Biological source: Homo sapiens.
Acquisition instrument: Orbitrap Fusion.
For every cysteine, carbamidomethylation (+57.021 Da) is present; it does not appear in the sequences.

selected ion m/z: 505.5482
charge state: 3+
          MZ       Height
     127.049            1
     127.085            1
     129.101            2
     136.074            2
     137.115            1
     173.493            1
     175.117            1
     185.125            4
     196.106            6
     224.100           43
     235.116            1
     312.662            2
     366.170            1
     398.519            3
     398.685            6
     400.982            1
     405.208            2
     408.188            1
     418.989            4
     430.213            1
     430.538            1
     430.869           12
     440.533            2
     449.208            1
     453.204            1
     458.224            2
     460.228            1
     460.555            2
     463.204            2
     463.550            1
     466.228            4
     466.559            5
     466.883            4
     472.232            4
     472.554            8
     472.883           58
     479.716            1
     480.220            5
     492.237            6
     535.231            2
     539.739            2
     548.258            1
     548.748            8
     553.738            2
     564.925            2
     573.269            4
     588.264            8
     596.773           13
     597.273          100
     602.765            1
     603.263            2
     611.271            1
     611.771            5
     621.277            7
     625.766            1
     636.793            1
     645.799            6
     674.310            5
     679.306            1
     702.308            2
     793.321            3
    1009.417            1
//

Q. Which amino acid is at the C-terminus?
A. R = arginine.

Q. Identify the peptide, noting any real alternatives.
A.
1. S[Phospho]GPPHR[Label:13C(6)15N(4)]GDESGYR[Label:13C(6)15N(4)] [99%]

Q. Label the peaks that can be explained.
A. y1 +R[Label:13C(6)15N(4)] = 185.125, y3 +GY = 405.208, y4 +S = 492.237, y5 +E = 621.277, y7 +GD = 793.321, y8^2+ +R[Label:13C(6)15N(4)] = 480.220, y9^2+ +H = 548.748, y10^2+ +P = 597.273, y10^3+ = 398.519, y11^2+ +P = 645.799, y11^3+ = 430.869, y12^2+ +G = 674.310, y5-H2O = 603.263, y9-H2O^2+ = 539.739, y10-H2O^2+ = 588.264, y11-H2O^2+ = 636.793, b2-H3PO4 = 127.049, b3-H3PO4 = 224.100, b6-H3PO4^2+ = 312.662, b8-H3PO4^2+ = 398.685, b9-H3PO4^2+ = 463.204, b11-H3PO4^2+ = 535.231, precursor-H3PO4^3+ = 472.883, internal-PH = 235.116, internal-PHR[Label:13C(6)15N(4)]GD = 573.269, internal-PHR[Label:13C(6)15N(4)]GDE = 702.308, immonium Y = 136.074